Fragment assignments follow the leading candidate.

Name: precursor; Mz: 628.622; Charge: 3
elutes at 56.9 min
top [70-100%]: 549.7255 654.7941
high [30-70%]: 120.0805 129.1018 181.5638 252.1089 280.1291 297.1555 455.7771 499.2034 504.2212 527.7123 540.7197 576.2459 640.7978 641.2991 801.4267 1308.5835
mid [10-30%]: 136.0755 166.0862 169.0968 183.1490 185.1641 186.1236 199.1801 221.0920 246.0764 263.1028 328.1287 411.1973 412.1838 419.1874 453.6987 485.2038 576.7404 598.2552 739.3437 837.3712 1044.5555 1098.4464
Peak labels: {"imm. F": 120.0805, "y1": 166.0862, "int. PA": 169.0968, "b2": 252.1089, "y2-NH3": 263.1028, "y2": 280.1291, "int. PAQ": 297.1555, "int. PAQN": 411.1973, "b7^2": 419.1874, "b8^2": 499.2034, "b9-H2O^2": 540.7197, "b9^2": 549.7255, "b10^2": 598.2552, "b11^2": 654.7941, "b7": 837.3712, "b9": 1098.4464, "b11": 1308.5835}
Candidate: HNFEATHC[Carbamidomethyl]TPLPAQNF
Probability correct: 0.99
PTMs: carbamidomethylation on C8 | Chemical formula: C83H118N24O25S | Matched intensity: 50% | Backbone bonds with an ion: 8 of 15 | Protein's organism: Homo sapiens | Measured neutral mass: 1882.844 Da

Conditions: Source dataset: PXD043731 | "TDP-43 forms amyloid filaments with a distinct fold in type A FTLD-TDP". This sample is of Homo sapiens origin. Sarkosyl-insoluble, pronase-treated TDP-43 filaments dissolved in HFIP, reduced, alkylated, chymotrypsin-digested, STAGE-tip fractionated; nanoLC C18 (HSS T3) on Orbitrap Eclipse, DDA HCD MS2. Protease used: chymotrypsin. The peptide ions were fragmented by HCD; the mass spectrometer was Orbitrap Eclipse.